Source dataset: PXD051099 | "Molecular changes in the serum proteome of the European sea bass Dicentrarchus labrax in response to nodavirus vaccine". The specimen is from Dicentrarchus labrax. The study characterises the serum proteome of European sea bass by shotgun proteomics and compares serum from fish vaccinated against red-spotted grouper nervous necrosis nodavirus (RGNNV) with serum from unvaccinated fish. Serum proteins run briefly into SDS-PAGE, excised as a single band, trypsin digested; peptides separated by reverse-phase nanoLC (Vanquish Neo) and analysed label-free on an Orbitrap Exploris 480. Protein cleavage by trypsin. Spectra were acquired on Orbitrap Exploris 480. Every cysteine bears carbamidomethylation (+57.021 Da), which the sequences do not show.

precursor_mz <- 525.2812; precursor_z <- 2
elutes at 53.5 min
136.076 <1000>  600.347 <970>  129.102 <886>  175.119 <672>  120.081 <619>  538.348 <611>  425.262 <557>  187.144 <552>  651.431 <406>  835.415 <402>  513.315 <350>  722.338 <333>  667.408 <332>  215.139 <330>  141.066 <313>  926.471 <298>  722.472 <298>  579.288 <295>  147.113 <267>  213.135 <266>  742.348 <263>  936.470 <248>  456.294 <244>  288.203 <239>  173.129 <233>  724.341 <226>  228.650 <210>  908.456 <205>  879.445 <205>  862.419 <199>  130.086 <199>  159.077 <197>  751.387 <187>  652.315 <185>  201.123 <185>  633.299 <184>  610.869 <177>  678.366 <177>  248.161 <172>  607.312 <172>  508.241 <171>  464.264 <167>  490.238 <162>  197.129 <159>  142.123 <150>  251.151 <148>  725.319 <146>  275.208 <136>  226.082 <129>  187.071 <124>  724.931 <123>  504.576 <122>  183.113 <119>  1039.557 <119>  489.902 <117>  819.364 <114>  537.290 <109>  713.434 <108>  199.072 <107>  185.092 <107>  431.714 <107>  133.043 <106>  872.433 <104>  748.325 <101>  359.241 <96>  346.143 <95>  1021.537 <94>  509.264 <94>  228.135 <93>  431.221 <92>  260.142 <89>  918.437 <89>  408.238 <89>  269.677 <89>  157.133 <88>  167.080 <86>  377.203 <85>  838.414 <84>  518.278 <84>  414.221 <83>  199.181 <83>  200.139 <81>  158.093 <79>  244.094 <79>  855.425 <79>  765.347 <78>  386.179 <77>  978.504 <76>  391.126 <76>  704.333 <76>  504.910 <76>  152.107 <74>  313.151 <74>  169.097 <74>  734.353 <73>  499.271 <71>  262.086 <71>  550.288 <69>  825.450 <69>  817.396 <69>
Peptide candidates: {"LTIDVMETK": "99%"}
Mass error: +0.4 ppm
Backbone bonds with an ion: 8 of 8
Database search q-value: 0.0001
Protein's organism: Dicentrarchus labrax
Observed mass: 1048.548 Da
Explained peaks: y1-H2O 129.102; a2 187.144; y7 835.415; y6 722.338; b2 215.139; y1 147.113; y8 936.470; y1-NH3 130.086; y2 248.161; y5 607.312; y4 508.241; y4-H2O 490.238; b2-H2O 197.129; y3 377.203; y6-H2O 704.333